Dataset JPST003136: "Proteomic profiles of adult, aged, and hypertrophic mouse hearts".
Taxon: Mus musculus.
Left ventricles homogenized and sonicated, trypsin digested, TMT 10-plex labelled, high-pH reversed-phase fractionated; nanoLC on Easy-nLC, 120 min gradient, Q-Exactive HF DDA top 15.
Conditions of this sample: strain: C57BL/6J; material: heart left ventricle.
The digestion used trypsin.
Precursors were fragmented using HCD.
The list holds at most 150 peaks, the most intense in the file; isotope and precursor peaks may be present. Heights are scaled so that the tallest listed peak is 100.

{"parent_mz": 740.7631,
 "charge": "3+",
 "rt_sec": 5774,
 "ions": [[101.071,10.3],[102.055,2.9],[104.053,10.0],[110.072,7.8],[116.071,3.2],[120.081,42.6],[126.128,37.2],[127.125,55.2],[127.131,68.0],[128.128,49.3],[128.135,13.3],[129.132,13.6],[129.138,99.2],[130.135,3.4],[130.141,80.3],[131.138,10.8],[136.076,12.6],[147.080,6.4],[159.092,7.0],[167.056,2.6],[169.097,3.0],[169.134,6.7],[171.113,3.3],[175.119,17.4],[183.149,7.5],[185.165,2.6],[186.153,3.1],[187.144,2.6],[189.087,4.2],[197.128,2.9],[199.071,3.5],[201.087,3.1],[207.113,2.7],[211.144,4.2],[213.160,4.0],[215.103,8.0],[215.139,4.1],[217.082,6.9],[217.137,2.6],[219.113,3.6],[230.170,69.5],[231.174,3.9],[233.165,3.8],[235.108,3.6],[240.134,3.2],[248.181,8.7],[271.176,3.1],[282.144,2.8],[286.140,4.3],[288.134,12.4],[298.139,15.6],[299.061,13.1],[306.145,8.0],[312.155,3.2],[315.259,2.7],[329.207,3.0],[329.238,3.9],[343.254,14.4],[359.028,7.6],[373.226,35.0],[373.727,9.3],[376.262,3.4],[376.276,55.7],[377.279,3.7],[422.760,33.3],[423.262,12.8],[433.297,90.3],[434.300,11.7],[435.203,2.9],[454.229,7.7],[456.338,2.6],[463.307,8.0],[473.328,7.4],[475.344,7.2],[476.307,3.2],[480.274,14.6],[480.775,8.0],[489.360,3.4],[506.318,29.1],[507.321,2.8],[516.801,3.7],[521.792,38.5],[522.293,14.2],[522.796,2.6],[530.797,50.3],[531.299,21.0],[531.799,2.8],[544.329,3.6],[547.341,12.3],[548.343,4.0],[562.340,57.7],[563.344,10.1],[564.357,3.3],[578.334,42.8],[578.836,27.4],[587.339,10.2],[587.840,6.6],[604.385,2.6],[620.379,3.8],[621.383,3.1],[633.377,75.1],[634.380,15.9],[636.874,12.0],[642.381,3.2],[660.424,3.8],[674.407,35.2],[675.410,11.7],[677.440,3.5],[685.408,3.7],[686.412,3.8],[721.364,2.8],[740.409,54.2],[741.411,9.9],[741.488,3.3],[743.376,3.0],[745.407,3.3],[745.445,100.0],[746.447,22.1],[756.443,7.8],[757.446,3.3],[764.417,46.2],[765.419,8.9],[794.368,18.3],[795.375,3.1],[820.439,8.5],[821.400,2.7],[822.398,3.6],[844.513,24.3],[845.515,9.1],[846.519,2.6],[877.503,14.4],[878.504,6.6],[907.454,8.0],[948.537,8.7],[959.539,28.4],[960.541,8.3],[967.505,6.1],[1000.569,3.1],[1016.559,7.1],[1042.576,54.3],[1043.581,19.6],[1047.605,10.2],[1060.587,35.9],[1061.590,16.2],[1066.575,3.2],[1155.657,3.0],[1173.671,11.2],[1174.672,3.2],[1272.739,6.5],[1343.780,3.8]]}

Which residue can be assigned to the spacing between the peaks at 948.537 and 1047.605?
That is a gap of 99.068, so it matches valine (V) (residue mass 99.068).

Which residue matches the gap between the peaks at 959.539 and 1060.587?
For a gap of 101.048, the match is threonine (T), with residue mass 101.048.

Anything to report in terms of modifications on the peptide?
Yes, the peptide bears a TMT 6/10/11-plex tag on the N-terminus and a TMT 6/10/11-plex tag on K17.

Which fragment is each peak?
376.28	y1 +K(+229.16)
433.30	y2 +G
562.34	y3 +E
633.38	y4 +A
764.42	y5 +M
877.50	y6 +I
948.54	y7 +A
1047.61	y8 +V
343.25	b1 +(+229.16)-L
506.32	b2 +Y
674.41	b4 +PA
745.45	b5 +A
844.51	b6 +V
959.54	b7 +D
1060.59	b8 +T
1173.67	b9 +I
1272.74	b10 +V
1343.78	b11 +A
544.33	y3-H2O
1042.58	b8-H2O
1155.66	b9-H2O
315.26	a1
169.10	int. PA
171.11	int. AV
185.17	int. IV-CO
187.14	int. TI-CO
189.09	int. DT-CO
197.13	int. TI-H2O
199.07	int. DT-H2O
201.09	int. AE
213.16	int. IV
215.10	int. VD
215.14	int. TI
217.08	int. DT
240.13	int. PAA
286.14	int. AVD
454.23	int. PAAVD
102.06	imm E
104.05	imm M
136.08	imm Y
230.17	tag ion
126.13	tag reporter
127.13	tag reporter
127.13	tag reporter
128.13	tag reporter
128.14	tag reporter
129.13	tag reporter
129.14	tag reporter
130.14	tag reporter
130.14	tag reporter
131.14	tag reporter
231.17	tag ion 13C
377.28	y1 13C
434.30	y2 13C
507.32	b2 13C
563.34	y3 13C
634.38	y4 13C
675.41	b4 13C
746.45	b5 13C
765.42	y5 13C
845.52	b6 13C
846.52	b6 13C2
878.50	y6 13C
960.54	b7 13C
1043.58	b8-H2O 13C
1061.59	b8 13C
1174.67	b9 13C

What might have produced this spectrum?
(+229.16)-LYPAAVDTIVAIMAEGK(+229.16) - 99%

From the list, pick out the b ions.
b1, b2, b4, b5, b6, b7, b8, b9, b10 and b11.

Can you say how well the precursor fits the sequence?
The expected m/z is 740.7620, making the error +1.5 ppm.